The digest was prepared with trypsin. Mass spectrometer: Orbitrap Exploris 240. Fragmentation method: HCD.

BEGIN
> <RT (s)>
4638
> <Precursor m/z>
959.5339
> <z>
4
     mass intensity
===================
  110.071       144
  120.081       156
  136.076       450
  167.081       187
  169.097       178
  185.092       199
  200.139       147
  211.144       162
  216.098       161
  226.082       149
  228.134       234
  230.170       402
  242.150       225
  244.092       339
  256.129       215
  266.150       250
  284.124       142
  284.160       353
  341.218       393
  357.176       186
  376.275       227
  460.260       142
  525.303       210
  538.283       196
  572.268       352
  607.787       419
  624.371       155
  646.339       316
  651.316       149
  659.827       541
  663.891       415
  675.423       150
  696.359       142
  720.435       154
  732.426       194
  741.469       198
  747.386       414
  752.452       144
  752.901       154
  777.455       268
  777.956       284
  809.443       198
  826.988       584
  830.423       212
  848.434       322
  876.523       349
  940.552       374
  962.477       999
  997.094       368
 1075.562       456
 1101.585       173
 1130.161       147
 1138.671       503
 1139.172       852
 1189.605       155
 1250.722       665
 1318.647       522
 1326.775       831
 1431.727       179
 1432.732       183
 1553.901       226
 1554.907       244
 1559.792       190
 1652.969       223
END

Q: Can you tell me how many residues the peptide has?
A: Its length is 29 residues.

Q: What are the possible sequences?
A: (tmt)-ETWTTNINEIQPSVLQVVNLPIVERPVC(cam)K(tmt)
Chance of being right: 99%

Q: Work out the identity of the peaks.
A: int PS-H2O (167.081) | int PS (185.092) | int NI-CO (200.139) | int LP (211.144) | int TN (216.098) | int NE-H2O (226.082) | int NI (228.134) | whole tag (230.170) | int IQ (242.150) | int NE (244.092) | int PSV-H2O (266.150) | int PSV (284.160) | int VLQ (341.218) | int INE (357.176) | y1 (376.275) | b2 (460.260) | int PSVLQ (525.303) | int PSVLQV (624.371) | b3 (646.339) | y9 2+ (663.891) | y10 2+ (720.435) | y4 (732.426) | b4 (747.386) | y11 2+ (777.455) | y11 2+ isotope (777.956) | y12 2+ (826.988) | b5-H2O (830.423) | b5 (848.434) | y13 2+ (876.523) | y14 2+ (940.552) | b6 (962.477) | y15 2+ (997.094) | b7 (1075.562) | y18-NH3 2+ (1130.161) | y18 2+ (1138.671) | y18 2+ isotope (1139.172) | b8 (1189.605) | y20-NH3 2+ (1250.722) | b9 (1318.647) | y9 (1326.775) | b10 (1431.727) | b10 isotope (1432.732) | y11 (1553.901) | y11 isotope (1554.907) | b11 (1559.792) | y12 (1652.969)

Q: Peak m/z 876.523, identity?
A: The signal at m/z 876.523 is annotated y13 2+: the last 13 residues (VVNLPIVERPVCK), charge 2+.

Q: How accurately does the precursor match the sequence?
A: The theoretical m/z is 959.5353, which gives an error of -1.4 ppm.

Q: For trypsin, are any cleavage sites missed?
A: None.

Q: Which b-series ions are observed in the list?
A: b2, b3, b4, b5, b6, b7, b8, b9, b10 and b11.